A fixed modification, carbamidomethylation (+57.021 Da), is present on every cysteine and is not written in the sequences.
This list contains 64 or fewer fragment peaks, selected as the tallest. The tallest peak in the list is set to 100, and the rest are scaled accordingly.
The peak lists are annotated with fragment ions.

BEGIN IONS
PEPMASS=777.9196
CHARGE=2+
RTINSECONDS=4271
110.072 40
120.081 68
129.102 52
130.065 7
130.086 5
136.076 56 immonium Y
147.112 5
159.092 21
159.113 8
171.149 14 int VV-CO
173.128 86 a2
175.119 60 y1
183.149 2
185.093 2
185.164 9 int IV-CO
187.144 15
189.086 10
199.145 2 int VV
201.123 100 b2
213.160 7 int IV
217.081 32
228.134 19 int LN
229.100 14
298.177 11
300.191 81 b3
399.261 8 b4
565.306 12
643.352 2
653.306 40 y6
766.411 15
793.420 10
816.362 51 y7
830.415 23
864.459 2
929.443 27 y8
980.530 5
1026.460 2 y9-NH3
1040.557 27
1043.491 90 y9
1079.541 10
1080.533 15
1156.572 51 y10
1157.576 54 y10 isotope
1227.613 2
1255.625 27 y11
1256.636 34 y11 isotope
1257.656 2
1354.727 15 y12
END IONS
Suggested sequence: SIVVLNLYNYGSGR [0.99]
Mods: none
Molecular formula: C70H111N19O21
Calculated mass: 1553.8202 Da
Intensity explained: 67%
Bonds covered: 8 of 13
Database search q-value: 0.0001
Order not fixed by the main ion series: S1-I2, N9-G13

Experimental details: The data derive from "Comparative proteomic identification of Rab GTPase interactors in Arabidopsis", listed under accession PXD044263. The sample was prepared from Arabidopsis thaliana. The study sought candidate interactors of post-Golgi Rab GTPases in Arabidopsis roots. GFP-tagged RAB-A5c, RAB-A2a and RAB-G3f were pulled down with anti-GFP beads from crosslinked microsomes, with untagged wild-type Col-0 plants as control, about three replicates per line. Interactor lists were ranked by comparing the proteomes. Conditions of this sample: strain: Col-0; material: roots; treatment: naphthyl acetic acid; dose: 5 µM; time: 3 days after treatment (17 days growth); medium: 0.3x Murashige and Skoog, 1% sucrose, liquid; extract: anti-GFP co-immunoprecipitation of crosslinked microsomes. Enzyme used for proteolysis: trypsin. The peptides were measured on Q Exactive.